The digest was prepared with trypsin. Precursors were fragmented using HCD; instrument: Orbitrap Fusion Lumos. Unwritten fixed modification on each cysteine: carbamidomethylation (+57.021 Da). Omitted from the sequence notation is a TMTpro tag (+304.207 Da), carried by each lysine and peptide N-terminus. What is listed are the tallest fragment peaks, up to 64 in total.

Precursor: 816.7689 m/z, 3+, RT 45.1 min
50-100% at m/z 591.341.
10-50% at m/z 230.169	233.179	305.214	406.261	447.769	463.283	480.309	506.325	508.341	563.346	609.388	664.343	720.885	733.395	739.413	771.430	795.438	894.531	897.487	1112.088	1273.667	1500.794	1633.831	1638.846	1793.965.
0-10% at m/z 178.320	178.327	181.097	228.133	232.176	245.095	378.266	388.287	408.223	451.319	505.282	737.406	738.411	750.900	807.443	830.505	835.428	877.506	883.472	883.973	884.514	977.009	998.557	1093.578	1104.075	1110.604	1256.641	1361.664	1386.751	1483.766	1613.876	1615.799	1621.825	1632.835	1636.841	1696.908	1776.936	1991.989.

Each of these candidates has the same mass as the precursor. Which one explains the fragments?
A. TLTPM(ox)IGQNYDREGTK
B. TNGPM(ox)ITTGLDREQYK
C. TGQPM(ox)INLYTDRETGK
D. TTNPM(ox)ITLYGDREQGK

Option C, TGQPM(ox)INLYTDRETGK.

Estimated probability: 99%
Fragment annotation:
ion	m/z
IN internal	228.133
PM(ox) internal	245.095
cleaved tag	305.214
a1	378.266
b1	406.261
y5^2+	447.769
y1	451.319
b2	463.283
y6^2+	505.282
y2	508.341
a3	563.346
b3	591.341
y3	609.388
y10^2+	750.900
b5-64	771.430
p-64^3+	795.438
y11^2+	807.443
b5	835.428
y5-17	877.506
b6-64	884.514
y5	894.531
b7-64	998.557
y7-17	1093.578
y7	1110.604
y8-17	1256.641
y8	1273.667
y9	1386.751
y10-17	1483.766
y10	1500.794
y11	1613.876
y12-64	1696.908
y13-64	1793.965